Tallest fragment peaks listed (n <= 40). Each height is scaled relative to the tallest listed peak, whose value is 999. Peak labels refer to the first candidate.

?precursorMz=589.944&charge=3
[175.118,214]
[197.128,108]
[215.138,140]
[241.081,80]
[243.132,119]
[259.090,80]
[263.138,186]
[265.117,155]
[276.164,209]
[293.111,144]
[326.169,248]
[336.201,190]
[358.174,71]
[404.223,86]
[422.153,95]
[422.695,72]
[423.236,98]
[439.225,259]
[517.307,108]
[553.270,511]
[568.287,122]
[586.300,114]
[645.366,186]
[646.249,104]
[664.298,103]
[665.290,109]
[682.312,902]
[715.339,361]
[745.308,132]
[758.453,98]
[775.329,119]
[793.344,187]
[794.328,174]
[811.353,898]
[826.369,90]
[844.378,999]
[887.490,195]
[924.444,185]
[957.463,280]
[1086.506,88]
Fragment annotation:
* 175.118 = y1 +R
* 276.164 = y2 +T
* 439.225 = y3 +Y
* 553.270 = y4 +N
* 682.312 = y5 +E
* 811.353 = y6 +E
* 924.444 = y7 +L
* 336.201 = b3 +VVH
* 423.236 = b4 +S
* 586.300 = b5 +Y
* 715.339 = b6 +E
* 358.174 = b6²⁺
* 844.378 = b7 +E
* 422.695 = b7²⁺
* 957.463 = b8 +L
* 1086.506 = b9 +E
* 665.290 = b11²⁺ +EN
* 664.298 = y5-H2O
* 793.344 = y6-H2O
* 794.328 = y6-NH3
* 568.287 = b5-H2O
* 826.369 = b7-H2O
* 215.138 = internal EL-CO
* 241.081 = internal EE-H2O
* 243.132 = internal EL
* 259.090 = internal EE
* 265.117 = internal YT
* 293.111 = internal YE
* 422.153 = internal YEE
First choice: VVHSYEELEENYTR
Confidence: 99%
Calculated mass: 1766.8111 Da
Matched intensity: 82%
Cleavages seen: 11 of 13
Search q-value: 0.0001
From protein: Pyruvate carboxylase, mitochondrial (PC, P11498)
Organism: Homo sapiens
Measured neutral mass: 1766.810 Da

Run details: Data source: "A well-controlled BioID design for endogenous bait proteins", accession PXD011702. The sample was obtained from Homo sapiens. Conditions of this sample: strain: HCT116; material: cells; treatment: doxorubicin and biotin; dose: doxorubicin 1 µM; biotin 50 µM; time: 24 h; medium: McCoy's 5A with dialyzed FBS; extract: streptavidin enrichment of biotinylated proteins. Proteins were cut into peptides with trypsin. Measured on Q Exactive. The peak lists were processed by MaxQuant, which moves fragments of known charge to their 1+ m/z.